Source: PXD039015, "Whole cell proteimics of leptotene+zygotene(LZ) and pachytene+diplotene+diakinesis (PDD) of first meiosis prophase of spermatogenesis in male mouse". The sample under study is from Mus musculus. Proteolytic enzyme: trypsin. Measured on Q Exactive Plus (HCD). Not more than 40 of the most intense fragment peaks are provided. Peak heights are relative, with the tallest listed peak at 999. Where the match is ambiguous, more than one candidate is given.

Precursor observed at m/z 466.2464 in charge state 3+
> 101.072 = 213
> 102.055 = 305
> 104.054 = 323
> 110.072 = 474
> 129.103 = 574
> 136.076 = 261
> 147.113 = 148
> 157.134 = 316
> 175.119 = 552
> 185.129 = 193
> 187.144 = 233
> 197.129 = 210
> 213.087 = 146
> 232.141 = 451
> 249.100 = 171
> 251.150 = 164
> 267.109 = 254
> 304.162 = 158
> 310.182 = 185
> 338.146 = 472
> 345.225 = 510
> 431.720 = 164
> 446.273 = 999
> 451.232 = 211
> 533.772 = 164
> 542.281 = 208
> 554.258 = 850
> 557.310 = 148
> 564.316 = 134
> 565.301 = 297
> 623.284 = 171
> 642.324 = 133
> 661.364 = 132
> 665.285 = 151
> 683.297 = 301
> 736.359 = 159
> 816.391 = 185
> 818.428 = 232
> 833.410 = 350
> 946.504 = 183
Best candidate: IAEHLGDSQTLGR
Match probability: 0.99
Calculated monoisotopic mass: 1395.7106 Da
Precursor mass error: +4.8 ppm
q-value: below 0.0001
Organism: Mus musculus
Neutral mass: 1395.717 Da
Residues whose order the peaks leave open: G6-D7, S8-Q9
Fragment matches: immonium Q at 101.072; immonium E at 102.055; immonium H at 110.072; a2+ at 157.134; y1+ at 175.119; b2+ at 185.129; y2+ at 232.141; int(EH-H2O) at 249.100; int(HL) at 251.150; int(EH) at 267.109; int(AEH) at 338.146; y3+ at 345.225; y4+ at 446.273; b4+ at 451.232; y10-NH3++ at 533.772; y10++ at 542.281; y5-NH3+ at 557.310; b5+ at 564.316; y12++ at 642.324; y6+ at 661.364; b7+ at 736.359; y8-NH3+ at 816.391; y8+ at 833.410; y9+ at 946.504